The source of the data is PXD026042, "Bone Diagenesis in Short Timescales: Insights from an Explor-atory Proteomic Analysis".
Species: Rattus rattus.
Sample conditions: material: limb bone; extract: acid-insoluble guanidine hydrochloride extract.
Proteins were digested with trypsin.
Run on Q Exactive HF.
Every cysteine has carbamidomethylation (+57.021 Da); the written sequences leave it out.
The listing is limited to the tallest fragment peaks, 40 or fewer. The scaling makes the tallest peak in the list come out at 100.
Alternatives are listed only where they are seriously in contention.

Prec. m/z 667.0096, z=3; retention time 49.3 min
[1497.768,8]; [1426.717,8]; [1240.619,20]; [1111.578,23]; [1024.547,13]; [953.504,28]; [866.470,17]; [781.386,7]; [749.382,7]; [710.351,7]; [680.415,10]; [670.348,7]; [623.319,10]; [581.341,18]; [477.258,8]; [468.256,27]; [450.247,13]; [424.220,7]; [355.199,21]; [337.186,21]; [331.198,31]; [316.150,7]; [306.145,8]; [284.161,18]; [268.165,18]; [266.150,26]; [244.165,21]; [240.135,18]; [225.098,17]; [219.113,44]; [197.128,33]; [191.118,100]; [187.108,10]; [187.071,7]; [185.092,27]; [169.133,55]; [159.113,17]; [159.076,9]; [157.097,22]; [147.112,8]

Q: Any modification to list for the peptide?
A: No modifications to list.

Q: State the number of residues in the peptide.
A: It contains 20 residues.

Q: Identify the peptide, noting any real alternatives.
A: AFSPVASVESASGEVLHSPK
Probability correct: 0.99

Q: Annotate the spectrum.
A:
mz,ion
147.11,y1
157.10,y3-H2O++
159.08,int. AS
159.11,int. SV-CO
169.13,int. PV-CO
185.09,int. SP
187.07,int. GE
187.11,int. SV
191.12,a2
197.13,int. PV
219.11,b2
225.10,int. HS
244.17,y2
266.15,int. SPV-H2O
268.17,int. PVA
284.16,int. SPV
306.15,b3
316.15,int. SVE
331.20,y3
355.20,int. SPVA
450.25,y4-H2O
468.26,y4
477.26,y9++
581.34,y5
670.35,y13++
680.42,y6
749.38,y15++
866.47,y8
953.50,y9
1024.55,y10
1111.58,y11
1240.62,y12
1426.72,y14
1497.77,y15

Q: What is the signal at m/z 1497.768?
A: Ion y15 is the peak at m/z 1497.768: the last 15 residues (ASVESASGEVLHSPK), charge 1+.

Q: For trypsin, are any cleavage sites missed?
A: No missed sites.

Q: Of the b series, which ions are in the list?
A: b2 and b3.

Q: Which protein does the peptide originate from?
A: Alpha-2-HS-glycoprotein (Ahsg, P24090, Rattus norvegicus), residues 307 to 326.